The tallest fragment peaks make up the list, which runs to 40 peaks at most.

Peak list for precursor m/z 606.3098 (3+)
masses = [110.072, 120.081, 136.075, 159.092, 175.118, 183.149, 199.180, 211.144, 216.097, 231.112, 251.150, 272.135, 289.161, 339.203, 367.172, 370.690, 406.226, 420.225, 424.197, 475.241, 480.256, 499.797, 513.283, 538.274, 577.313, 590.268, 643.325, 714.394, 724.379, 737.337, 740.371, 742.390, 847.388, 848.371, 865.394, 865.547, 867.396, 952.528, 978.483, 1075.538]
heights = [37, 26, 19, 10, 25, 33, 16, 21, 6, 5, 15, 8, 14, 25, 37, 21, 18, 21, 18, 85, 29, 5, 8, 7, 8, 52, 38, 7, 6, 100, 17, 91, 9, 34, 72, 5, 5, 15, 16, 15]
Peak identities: [(175.118, "y1"), (289.161, "y2"), (475.241, "y3"), (590.268, "y4"), (737.337, "y5"), (865.394, "y6"), (978.483, "y7"), (1075.538, "y8"), (538.274, "y8²⁺"), (367.172, "b3"), (480.256, "b4"), (643.325, "b5"), (742.390, "b6"), (420.225, "b7²⁺"), (952.528, "b8"), (272.135, "y2-NH3"), (847.388, "y6-H2O"), (848.371, "y6-NH3"), (424.197, "y6-H2O²⁺"), (724.379, "b6-H2O"), (714.394, "a6"), (183.149, "internal PL-CO"), (211.144, "internal PL"), (251.150, "internal HI"), (339.203, "internal PLQ"), (513.283, "internal HIYV"), (110.072, "immonium H"), (120.081, "immonium F"), (136.075, "immonium Y"), (159.092, "immonium W")]
Peptide matches: {"TQHIYVPLQFDWNR": "99%"}
Mods: none; Calculated monoisotopic mass: 1815.9057 Da; Intensity explained: 89%

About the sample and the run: The sample: organism: Medusavirus; material: purified virus particles; extract: whole virion proteins, tryptic digest; genome: AP018495. The digestion used trypsin. MS/MS acquired on Q Exactive Plus.